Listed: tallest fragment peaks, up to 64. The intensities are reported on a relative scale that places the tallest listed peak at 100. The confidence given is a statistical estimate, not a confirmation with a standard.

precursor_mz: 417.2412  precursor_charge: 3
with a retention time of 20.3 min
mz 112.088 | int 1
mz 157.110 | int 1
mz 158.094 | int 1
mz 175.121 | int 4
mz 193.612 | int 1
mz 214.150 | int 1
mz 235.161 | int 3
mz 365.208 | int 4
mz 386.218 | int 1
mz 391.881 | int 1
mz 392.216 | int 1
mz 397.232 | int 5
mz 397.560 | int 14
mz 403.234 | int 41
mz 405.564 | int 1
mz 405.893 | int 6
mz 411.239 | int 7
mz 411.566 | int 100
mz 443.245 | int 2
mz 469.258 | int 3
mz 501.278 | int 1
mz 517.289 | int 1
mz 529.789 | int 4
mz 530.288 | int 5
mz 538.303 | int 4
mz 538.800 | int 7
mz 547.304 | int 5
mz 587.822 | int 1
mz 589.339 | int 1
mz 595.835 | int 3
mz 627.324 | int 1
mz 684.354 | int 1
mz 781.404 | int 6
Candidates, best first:
1. RRRPGPSGPGGR (99%)
Mods: none | Molecular formula: C50H88N24O14 | Monoisotopic mass: 1248.6912 Da | Precursor mass error: +8.5 ppm | Explained intensity: 66% | Cleavages seen: 8 of 11 | Protein match: Class A basic helix-loop-helix protein 15 (BHLHA15, Q7RTS1) | Position in protein: 58-69 | Organism: Homo sapiens
Fragment matches: 175.121 (y1+), 386.218 (y4+), 193.612 (y4++), 443.245 (y5+), 627.324 (y7+), 684.354 (y8+), 781.404 (y9+), 469.258 (y10++), 547.304 (y11++), 365.208 (y11+++), 157.110 (b2++), 235.161 (b3++), 538.303 (b11++), 158.094 (y1-NH3+), 538.800 (y11-NH3++), 501.278 (b10-NH3++), 529.789 (b11-NH3++), 411.239 (precursor-H2O+++), 411.566 (precursor-NH3+++), 112.088 (R-NH3 immonium)

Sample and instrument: Species sampled: Homo sapiens. Proteins were digested with trypsin. Fragmentation | HCD.